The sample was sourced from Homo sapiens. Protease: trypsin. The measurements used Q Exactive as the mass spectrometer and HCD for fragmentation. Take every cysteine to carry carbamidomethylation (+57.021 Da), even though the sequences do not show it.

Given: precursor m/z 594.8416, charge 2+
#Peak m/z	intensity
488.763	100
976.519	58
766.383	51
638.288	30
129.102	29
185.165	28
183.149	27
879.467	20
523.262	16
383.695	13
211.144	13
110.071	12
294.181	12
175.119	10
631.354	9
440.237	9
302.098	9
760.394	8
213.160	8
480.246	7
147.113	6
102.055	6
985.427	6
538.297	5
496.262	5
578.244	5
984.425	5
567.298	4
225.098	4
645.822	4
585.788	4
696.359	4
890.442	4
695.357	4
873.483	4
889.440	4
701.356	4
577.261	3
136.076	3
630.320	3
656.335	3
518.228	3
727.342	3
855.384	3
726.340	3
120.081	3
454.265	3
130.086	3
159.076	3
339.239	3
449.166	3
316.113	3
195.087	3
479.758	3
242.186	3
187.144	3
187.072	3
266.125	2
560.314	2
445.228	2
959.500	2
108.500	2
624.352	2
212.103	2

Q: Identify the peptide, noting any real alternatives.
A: LVPLKDANYR (very strong)

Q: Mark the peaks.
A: 488.763: y8++; 976.519: y8; 766.383: y6; 638.288: y5; 185.165: a2; 183.149: int. PL-CO; 879.467: y7; 523.262: y4; 383.695: y6++; 211.144: int. PL; 175.119: y1; 440.237: y7++; 213.160: b2; 480.246: y8-NH3++; 538.297: y9++; 136.076: Imm-Y; 454.265: int. PLKD; 159.076: int. DA-CO; 339.239: int. PLK; 479.758: y8-H2O++; 242.186: int. LK; 187.072: int. DA; 959.500: y8-NH3
Likely interfering peptide: VPREEDEEVSAELGHQAPSHR [z=4] - 496.262: y4; 567.298: y5; 695.357: y6; 726.340: b6; 855.384: b7; 889.440: y8; 984.425: b8